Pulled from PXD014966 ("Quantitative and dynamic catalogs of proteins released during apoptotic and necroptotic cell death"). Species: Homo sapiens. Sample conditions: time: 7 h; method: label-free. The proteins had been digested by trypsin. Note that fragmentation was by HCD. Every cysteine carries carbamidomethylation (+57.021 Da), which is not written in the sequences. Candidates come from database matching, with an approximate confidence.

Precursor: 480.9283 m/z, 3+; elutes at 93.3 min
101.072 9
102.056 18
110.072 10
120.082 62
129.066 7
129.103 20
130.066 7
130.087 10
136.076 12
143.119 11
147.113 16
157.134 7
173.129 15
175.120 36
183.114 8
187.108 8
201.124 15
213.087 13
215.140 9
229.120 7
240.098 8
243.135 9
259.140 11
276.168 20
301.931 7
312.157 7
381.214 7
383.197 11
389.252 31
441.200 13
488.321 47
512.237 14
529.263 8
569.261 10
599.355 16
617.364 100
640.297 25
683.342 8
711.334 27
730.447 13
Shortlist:
1. APDVEQAIEVLTR	very high, 99%
Modified residues: none
Formula: C62H105N17O22
Intensity explained: 68%
Bond coverage: 9 of 12
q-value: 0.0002
Observed mass: 1439.763 Da
Peaks accounted for: y(1) (175.12) | y(2) (276.17) | y(3) (389.25) | y(4) (488.32) | y(5) (617.36) | y(6) (730.45) | b(4) (383.20) | b(5) (512.24) | b(6) (640.30) | b(7) (711.33) | y(2)-NH3 (259.14) | y(5)-H2O (599.36) | a(7) (683.34) | int(VE-CO) (201.12) | int(PD) (213.09) | int(LT) (215.14) | int(VE) (229.12) | int(IE) (243.14) | int(PDV) (312.16) | int(PDVE) (441.20) | int(PDVEQ) (569.26) | immonium Q (101.07) | immonium E (102.06)